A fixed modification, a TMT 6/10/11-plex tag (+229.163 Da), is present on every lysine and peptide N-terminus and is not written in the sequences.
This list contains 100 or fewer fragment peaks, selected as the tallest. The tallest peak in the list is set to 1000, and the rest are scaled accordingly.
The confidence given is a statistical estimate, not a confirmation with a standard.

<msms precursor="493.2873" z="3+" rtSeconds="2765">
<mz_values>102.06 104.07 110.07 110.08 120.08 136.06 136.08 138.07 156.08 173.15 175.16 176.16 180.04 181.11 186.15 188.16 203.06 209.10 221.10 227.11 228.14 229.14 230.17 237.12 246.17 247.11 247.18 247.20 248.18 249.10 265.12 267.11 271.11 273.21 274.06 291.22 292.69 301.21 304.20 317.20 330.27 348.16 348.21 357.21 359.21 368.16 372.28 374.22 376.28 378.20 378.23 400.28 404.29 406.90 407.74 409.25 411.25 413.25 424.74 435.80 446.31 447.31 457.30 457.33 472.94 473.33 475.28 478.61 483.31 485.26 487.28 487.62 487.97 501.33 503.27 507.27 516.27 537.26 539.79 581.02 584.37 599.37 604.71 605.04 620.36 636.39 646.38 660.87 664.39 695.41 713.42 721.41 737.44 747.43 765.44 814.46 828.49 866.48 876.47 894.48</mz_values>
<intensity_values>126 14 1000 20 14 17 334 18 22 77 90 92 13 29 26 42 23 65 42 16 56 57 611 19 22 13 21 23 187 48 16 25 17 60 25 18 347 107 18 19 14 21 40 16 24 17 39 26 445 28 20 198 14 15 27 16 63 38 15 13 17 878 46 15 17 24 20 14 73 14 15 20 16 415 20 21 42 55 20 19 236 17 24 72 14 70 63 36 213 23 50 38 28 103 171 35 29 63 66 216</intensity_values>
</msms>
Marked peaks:
  102.06 imm(E)
  110.07 imm(H)
  136.08 imm(Y)
  181.11 HA-CO internal
  209.10 HA internal
  230.17 cleaved tag
  237.12 TY-CO internal
  247.11 TY-H2O internal
  249.10 EH-H2O internal
  265.12 TY internal
  267.11 EH internal
  273.21 a1+
  292.69 y3++
  301.21 b1+
  348.21 y4-H2O++
  357.21 y4++
  368.16 TEH internal
  372.28 a2+
  376.28 y1+
  400.28 b2+
  407.74 y5++
  447.31 y2+
  473.33 a3+
  483.31 b3-H2O+
  487.28 p-H2O+++
  487.62 p-NH3+++
  501.33 b3+
  507.27 b7-H2O++
  516.27 b7++
  539.79 y7++
  584.37 y3+
  636.39 a4+
  646.38 b4-H2O+
  664.39 b4+
  695.41 y4-H2O+
  713.42 y4+
  737.44 a5+
  747.43 b5-H2O+
  765.44 b5+
  814.46 y5+
  866.48 a6+
  876.47 b6-H2O+
  894.48 b6+
Sequences that fit: {"AVTYTEHAK": "confident"}
Molecular formula: C61[13C]8H110N14[15N]2O19 | Calculated monoisotopic mass: 1476.8342 Da | Error: +4.0 ppm | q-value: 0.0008 | Neutral mass: 1476.840 Da | Stretches of unproven order: none

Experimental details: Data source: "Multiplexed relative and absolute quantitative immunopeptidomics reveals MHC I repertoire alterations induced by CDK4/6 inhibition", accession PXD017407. Origin (species): Homo sapiens. MHC class I peptides immunoprecipitated with heavy-labelled hipMHC standards added, size-exclusion filtered, TMT 6-plex labelled, SP3 cleanup; C18 trap and analytical capillary column, Q Exactive HF-X. Recorded for this sample: strain: SK-MEL-28; material: cultured cells; extract: MHC class I immunoprecipitated peptides. Digestion protease: trypsin. Peptide fragmentation: HCD.